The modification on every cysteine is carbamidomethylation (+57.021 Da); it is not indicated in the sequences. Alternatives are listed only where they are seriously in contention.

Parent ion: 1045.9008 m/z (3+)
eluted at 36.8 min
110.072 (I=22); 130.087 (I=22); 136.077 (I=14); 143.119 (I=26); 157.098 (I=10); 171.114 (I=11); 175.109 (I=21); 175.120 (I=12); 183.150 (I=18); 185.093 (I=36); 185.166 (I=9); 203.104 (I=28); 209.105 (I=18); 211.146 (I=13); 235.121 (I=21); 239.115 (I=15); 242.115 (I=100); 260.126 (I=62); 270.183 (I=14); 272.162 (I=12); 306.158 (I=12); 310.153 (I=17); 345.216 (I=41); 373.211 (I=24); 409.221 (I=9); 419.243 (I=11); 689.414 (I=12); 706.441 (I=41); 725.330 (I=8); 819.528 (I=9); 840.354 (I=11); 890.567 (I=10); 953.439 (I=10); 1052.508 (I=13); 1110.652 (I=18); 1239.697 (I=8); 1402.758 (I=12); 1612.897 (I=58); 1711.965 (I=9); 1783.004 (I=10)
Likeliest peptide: TTGIVLDSGDGVTHAVPIYEGYALPHAILR (prob. 90%)
Modified residues: none; Formula: C142H223N37O43; Calculated mass: 3134.6400 Da; Intensity explained: 91%; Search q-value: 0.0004; Residues whose order the peaks leave open: V5-H14, P17-I18, G21-Y22, P25-L29
Annotation: b3-H2O = 242.115; b3 = 260.126; y14 = 1612.897; y6 = 706.441; a4 = 345.216; b2-H2O = 185.093; b2 = 203.104; internal-GI-CO = 143.119; b4 = 373.211; immonium H = 110.072; a2 = 175.109; internal-PH = 235.121; internal-PI-CO = 183.150; y10 = 1110.652; internal-HA = 209.105; internal-THA = 310.153; internal-TH = 239.115; immonium Y = 136.077; internal-GIV = 270.183; internal-PI = 211.146; y1 = 175.120; internal-PHA = 306.158; y12 = 1402.758; y6-NH3 = 689.414; internal-TGI = 272.162; internal-ALPH = 419.243; internal-GI = 171.114; y8 = 890.567; internal-GV = 157.098; y16 = 1783.004; y7 = 819.528; y15 = 1711.965; internal-VTHA = 409.221; y11 = 1239.697

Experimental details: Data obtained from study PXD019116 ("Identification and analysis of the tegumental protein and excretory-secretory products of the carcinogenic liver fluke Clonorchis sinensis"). The study covers Rattus norvegicus and Clonorchis sinensis. The sample: time: adult stage. Digestion of the proteins employed trypsin. The mass spectrometer used for acquisition was LTQ Orbitrap Elite.